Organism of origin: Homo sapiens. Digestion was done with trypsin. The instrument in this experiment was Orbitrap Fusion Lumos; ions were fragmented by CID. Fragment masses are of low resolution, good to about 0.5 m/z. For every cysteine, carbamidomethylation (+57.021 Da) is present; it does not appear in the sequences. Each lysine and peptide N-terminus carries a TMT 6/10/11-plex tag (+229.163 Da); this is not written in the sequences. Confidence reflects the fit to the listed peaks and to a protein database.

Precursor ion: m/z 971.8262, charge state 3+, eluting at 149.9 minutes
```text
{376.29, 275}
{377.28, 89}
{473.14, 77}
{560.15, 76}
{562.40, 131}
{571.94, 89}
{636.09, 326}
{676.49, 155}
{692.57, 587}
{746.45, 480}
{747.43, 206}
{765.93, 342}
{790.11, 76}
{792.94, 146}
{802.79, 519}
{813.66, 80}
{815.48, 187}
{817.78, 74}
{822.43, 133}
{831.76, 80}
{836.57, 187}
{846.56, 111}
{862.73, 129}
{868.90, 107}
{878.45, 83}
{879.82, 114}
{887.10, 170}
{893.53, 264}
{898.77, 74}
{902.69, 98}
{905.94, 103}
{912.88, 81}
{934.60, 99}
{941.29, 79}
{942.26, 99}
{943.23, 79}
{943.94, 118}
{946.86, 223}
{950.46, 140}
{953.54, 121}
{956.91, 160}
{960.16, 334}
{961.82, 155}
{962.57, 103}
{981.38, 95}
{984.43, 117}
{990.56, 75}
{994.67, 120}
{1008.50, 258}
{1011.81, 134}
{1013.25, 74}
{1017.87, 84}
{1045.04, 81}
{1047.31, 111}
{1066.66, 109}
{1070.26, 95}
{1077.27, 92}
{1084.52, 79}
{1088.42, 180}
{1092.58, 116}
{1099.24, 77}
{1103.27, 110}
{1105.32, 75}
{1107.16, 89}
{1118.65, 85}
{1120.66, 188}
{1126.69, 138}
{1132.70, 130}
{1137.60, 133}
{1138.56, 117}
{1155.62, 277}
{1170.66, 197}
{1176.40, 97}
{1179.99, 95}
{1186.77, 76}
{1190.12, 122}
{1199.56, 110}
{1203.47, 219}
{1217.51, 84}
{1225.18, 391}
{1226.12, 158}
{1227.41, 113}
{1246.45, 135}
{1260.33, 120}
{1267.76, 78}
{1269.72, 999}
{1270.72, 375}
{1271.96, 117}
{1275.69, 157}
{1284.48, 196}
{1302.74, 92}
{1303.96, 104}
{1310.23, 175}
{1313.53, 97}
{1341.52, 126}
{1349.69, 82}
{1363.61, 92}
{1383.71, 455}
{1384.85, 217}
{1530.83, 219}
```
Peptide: AMSGAVPQDLAIFVEFDGCNWK
Confidence: 99%
Modified residues: only the fixed ones
Molecular formula: C126[13C]8H203N29[15N]2O37S2
Matched intensity: 40%
Backbone bonds with an ion: 12 of 21
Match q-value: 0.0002
Source protein: Lysine-specific demethylase 3B (KDM3B, Q7LBC6)
Protein's organism: Homo sapiens
Peak annotations: 376.29 = y1; 377.28 = y1 13C; 562.40 = y2; 636.09 = b11^2+; 676.49 = y3; 692.57 = b12^2+; 746.45 = b6; 747.43 = b6 13C; 765.93 = b13^2+; 815.48 = b14^2+ or a7; 822.43 = y11^2+; 836.57 = y4; 893.53 = y5; 953.54 = b8-18 or b16^2+; 990.56 = y6-18; 1008.50 = y6; 1084.52 = y16^2+; 1137.60 = y7-18; 1155.62 = y7; 1269.72 = b21^2+; 1284.48 = y8; 1383.71 = y9; 1384.85 = y9 13C; 1530.83 = b13 or y10